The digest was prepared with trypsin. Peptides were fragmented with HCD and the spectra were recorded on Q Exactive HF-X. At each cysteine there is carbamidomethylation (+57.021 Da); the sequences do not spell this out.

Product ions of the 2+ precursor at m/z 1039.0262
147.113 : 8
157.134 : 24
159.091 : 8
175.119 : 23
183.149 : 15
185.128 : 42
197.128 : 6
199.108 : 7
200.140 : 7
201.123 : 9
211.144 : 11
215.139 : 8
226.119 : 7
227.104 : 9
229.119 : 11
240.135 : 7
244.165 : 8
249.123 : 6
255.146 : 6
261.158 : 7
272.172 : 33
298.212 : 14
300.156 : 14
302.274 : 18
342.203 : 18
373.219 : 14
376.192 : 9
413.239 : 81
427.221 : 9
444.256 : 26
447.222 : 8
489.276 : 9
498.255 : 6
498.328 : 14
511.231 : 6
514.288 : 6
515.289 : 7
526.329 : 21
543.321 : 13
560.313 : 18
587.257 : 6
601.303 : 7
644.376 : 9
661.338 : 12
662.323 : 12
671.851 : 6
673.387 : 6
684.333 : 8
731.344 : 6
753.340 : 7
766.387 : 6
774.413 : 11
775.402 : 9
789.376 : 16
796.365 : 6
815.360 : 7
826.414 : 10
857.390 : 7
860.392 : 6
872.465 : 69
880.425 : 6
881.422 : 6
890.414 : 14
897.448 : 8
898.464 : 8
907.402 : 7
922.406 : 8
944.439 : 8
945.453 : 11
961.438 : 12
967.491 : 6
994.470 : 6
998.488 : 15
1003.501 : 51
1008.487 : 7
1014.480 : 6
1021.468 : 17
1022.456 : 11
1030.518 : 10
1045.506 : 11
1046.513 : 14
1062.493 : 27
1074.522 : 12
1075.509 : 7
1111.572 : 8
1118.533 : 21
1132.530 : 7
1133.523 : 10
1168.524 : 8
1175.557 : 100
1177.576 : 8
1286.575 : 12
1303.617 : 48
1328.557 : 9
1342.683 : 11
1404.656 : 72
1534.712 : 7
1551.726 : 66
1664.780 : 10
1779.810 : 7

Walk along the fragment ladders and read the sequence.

The neutral mass is 2076.038 Da for the 2+ precursor at m/z 1039.0262.

Starting from water plus a proton (19.018), the y series reads from the C-terminus:
y1 175.119: +156.101 = R
y2 272.172: +97.053 = P
y3 373.219: +101.047 = T
y4 444.256: +71.037 = A
y5 543.321: +99.065 = V
y6 644.376: +101.055 = T
y7 775.402: +131.026 = M
y8 872.465: +97.063 = P
y9 1003.501: +131.036 = M
y10 1118.533: +115.032 = D
y11 1175.557: +57.024 = G
y12 1303.617: +128.060 = Q
y13 1404.656: +101.039 = T
y14 1551.726: +147.070 = F
Difference between MH+ and the last y ion: 525.32 = a gap, not read here

Reading from the N-terminal end, the b series starts at a proton (1.007):
b2 185.128: +184.121 = possibly A + L/I (order not shown)
b3 298.212: +113.084 = L/I
b4 413.239: +115.027 = D
b5 526.329: +113.090 = L/I
b6 673.387: +147.058 = F
b 1534.712: +861.325 = a gap, not read here

Putting the steps together: {184.121}LDLFTQGDMPMTVATPR. This is not a full sequence. Mass does not tell L from I, so L stands for either.

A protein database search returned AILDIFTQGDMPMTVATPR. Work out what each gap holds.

AI accounts for the 184.121 gap (calc. 184.121).
The whole peptide comes to 2076.038 Da, against 2076.038 measured.

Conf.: 99%
Peak labels:
1175.557 y11
413.239 b4
1404.656 y13
872.465 y8
1551.726 y14
1003.501 y9
1303.617 y12
185.128 b2
272.172 y2
444.256 y4
157.134 a2
175.119 y1
526.329 b5
1118.533 y10
342.203 internal-ILD
890.414 y16^2
498.328 a5
373.219 y3
298.212 b3
543.321 y5
1286.575 y12-NH3
229.119 internal-LD
1664.780 y15
1030.518 precursor-NH3^2
775.402 y7
201.123 internal-TV
644.376 y6
199.108 internal-TP
1534.712 b14
261.158 internal-IF
601.303 internal-PMTVAT
1779.810 y16
249.123 internal-FT
673.387 b6
255.146 y2-NH3
881.422 y16-H2O^2